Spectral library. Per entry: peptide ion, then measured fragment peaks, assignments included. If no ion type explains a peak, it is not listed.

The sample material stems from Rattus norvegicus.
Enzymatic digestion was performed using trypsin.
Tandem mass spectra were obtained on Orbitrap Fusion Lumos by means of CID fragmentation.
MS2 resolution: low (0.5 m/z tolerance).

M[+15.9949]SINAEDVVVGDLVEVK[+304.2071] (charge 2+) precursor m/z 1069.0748
(451.44, 68) (y1)
(452.45, 6) (y1 M+1)
(550.45, 33) (y2)
(551.37, 5) (y2 M+1)
(644.37, 4) (b6-H2O)
(661.42, 10) (y3-H2O)
(679.47, 71) (y3)
(680.37, 11) (y3 M+1)
(759.42, 7) (b7-H2O)
(777.39, 9) (b7)
(778.57, 37) (y4)
(779.50, 5) (y4 M+1)
(858.43, 18) (b8-H2O)
(859.45, 10) (b8-H2O M+1)
(876.43, 16) (b8)
(877.47, 5) (b8 M+1)
(891.66, 48) (y5)
(892.62, 8) (y5 M+1)
(957.50, 22) (b9-H2O)
(958.41, 17) (b9-H2O M+1)
(975.48, 24) (b9)
(976.56, 8) (b9 M+1)
(988.65, 5) (y6-H2O)
(1006.68, 28) (y6)
(1007.68, 4) (y6 M+1)
(1045.71, 13) (y7-H2O)
(1056.58, 8) (b10-H2O)
(1131.64, 6) (b11)
(1144.77, 4) (y8-H2O)
(1162.77, 100) (y8)
(1163.79, 21) (y8 M+1)
(1246.59, 11) (b12)
(1247.51, 5) (b12 M+1)
(1261.80, 65) (y9)
(1262.76, 15) (y9 M+1)
(1341.68, 6) (b13-H2O)
(1359.67, 13) (b13)
(1360.85, 19) (y10)
(1361.83, 5) (y10 M+1)
(1440.80, 7) (b14-H2O)
(1458.77, 22) (b14)
(1459.77, 8) (b14 M+1)
(1475.90, 19) (y11)
(1476.85, 5) (y11 M+1)
(1587.75, 12) (b15)
(1588.73, 5) (b15 M+1)
(1604.86, 9) (y12)
(1668.79, 8) (b16-H2O)
(1675.93, 5) (y13)
(1686.85, 26) (b16)
(1687.86, 9) (b16 M+1)
(1789.95, 5) (y14)
Conf.: 99%

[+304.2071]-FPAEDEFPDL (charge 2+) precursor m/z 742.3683
(326.21, 3) (y3-H2O)
(344.21, 43) (y3)
(452.32, 11) (b1)
(491.25, 8) (y4)
(733.55, 15) (p-H2O 2+)
(993.51, 12) (b6)
(994.50, 3) (b6 M+1)
(1032.45, 10) (y9)
(1033.48, 4) (y9 M+1)
(1140.61, 100) (b7)
(1141.58, 28) (b7 M+1)
Conf.: 99%